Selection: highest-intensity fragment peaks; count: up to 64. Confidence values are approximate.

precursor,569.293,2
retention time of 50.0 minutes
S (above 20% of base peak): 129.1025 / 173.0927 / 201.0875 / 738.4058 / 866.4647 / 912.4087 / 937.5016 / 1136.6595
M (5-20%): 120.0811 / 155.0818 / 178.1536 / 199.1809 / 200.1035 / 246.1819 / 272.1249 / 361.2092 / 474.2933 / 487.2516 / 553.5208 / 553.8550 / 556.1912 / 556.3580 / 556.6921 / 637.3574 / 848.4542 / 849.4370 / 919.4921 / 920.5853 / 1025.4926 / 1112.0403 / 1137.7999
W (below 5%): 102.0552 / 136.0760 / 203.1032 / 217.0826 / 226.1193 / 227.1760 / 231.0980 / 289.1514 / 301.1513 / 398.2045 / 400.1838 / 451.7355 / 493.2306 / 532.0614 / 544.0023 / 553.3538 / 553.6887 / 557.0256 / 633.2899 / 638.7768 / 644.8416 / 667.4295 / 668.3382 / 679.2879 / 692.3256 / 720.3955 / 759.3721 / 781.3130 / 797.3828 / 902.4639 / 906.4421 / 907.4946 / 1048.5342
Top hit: AEAQTYLDKV (confident)
PTMs: none; Molecular formula: C50H80N12O18; Cleavages seen: 7 of 9; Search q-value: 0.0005; Residues the ladder does not order: A1-E2, K9-V10
Ion assignments: 102.0552 -> imm E, 136.0760 -> imm Y, 173.0927 -> a2, 200.1035 -> internal-AQ, 201.0875 -> b2, 246.1819 -> y2, 272.1249 -> b3, 301.1513 -> internal-AQT, 361.2092 -> y3, 400.1838 -> b4, 474.2933 -> y4, 493.2306 -> internal-TYLD, 637.3574 -> y5, 720.3955 -> y6-H2O, 738.4058 -> y6, 759.3721 -> b7-H2O, 848.4542 -> y7-H2O, 849.4370 -> y7-NH3, 866.4647 -> y7, 919.4921 -> y8-H2O, 937.5016 -> y8, 1048.5342 -> y9-H2O

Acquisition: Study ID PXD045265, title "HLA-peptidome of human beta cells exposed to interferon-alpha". Organism of origin: Homo sapiens. Sample conditions: strain: ECN90 beta-cell line; material: pancreatic beta cells; treatment: interferon-alpha; fraction: odd HPLC fractions pool. No enzymatic digestion preceded the measurement of these peptides. The instrument in this experiment was Q Exactive HF.